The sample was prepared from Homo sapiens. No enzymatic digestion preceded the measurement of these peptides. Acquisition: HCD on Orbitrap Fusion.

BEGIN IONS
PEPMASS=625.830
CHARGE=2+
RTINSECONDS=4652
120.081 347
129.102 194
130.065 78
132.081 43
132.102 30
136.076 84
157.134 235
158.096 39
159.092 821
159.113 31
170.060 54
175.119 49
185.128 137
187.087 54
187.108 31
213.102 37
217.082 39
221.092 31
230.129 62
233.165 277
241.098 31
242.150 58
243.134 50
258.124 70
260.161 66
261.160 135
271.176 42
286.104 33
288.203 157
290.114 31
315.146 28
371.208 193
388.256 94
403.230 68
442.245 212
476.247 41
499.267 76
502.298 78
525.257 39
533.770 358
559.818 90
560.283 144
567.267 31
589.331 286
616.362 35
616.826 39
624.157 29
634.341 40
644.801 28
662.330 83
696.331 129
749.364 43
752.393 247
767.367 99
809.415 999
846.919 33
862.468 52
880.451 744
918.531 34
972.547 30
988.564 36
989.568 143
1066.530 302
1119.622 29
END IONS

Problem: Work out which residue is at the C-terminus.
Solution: That is leucine or isoleucine (L/I).

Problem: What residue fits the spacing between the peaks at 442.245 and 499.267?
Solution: Taking the difference yields 57.022, in agreement with glycine (G), residue mass 57.021.

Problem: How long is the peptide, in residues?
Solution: 11 residues.

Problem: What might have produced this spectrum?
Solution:
- ALWAGYSVDRL - 0.99

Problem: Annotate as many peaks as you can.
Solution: 132.102 y1, 136.076 Imm-Y, 157.134 a2, 159.092 Imm-W, 159.113 internal-SV-CO, 185.128 b2, 187.108 internal-SV, 221.092 internal-GY, 230.129 internal-WA-CO, 258.124 internal-WA, 271.176 y2-NH3, 288.203 y2, 315.146 internal-WAG, 371.208 b3, 403.230 y3, 442.245 b4, 499.267 b5, 502.298 y4, 525.257 y9-NH3^2, 533.770 y9^2, 560.283 b10^2, 589.331 y5, 616.826 precursor-H2O^2, 662.330 b6, 749.364 b7, 752.393 y6, 809.415 y7, 880.451 y8, 1066.530 y9

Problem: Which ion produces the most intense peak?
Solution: The ion at m/z 809.415 is y7, corresponding to the last 7 residues (GYSVDRL), charge 1+.

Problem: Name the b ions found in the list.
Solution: b2, b3, b4, b5, b6, b7 and b10.